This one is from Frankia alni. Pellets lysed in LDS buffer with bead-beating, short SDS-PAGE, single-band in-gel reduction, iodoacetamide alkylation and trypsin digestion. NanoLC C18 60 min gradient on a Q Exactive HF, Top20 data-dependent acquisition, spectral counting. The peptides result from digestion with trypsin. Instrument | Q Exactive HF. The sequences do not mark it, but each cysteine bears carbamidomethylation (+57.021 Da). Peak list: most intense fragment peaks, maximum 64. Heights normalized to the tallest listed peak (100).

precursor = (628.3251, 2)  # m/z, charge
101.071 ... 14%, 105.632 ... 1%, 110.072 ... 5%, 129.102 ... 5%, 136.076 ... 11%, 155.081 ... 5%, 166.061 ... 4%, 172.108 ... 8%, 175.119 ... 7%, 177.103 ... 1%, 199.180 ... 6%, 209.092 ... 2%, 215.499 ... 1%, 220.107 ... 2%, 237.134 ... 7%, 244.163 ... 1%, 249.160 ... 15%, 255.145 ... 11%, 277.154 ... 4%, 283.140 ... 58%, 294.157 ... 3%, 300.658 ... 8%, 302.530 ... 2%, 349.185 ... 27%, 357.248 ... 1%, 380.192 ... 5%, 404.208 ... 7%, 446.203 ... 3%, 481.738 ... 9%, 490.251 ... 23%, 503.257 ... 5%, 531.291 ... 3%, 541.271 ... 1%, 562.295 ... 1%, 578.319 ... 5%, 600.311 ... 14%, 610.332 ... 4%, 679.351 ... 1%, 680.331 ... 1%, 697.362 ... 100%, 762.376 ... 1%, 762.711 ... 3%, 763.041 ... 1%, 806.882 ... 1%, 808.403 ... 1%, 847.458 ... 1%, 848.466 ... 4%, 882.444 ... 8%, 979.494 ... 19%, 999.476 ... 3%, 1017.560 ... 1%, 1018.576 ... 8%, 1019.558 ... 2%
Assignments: 101.07: immonium Q, 136.08: immonium Y, 155.08: internal-PG, 175.12: y1, 249.16: a2, 277.15: b2, 283.14: internal-PGQ, 300.66: y6^2, 349.19: y7^2, 380.19: internal-PGQP, 404.21: y8-18^2, 481.74: y10-17^2, 490.25: y10^2, 503.26: y5, 541.27: b5-18, 600.31: y6, 679.35: y7-18, 680.33: y7-17, 697.36: y7, 882.44: y9, 979.49: y10
Potential peptides:
* YLPGQPPPSGSR (prob. 99%)
Modifications: none
Elemental formula: C56H86N16O17
Intensity explained: 77%
Bond coverage: 6 of 11
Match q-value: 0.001
From protein: Potassium channel beta chain (FRAAL5130, Q0RFH3)
Organism: Frankia alni
Observed mass: 1254.636 Da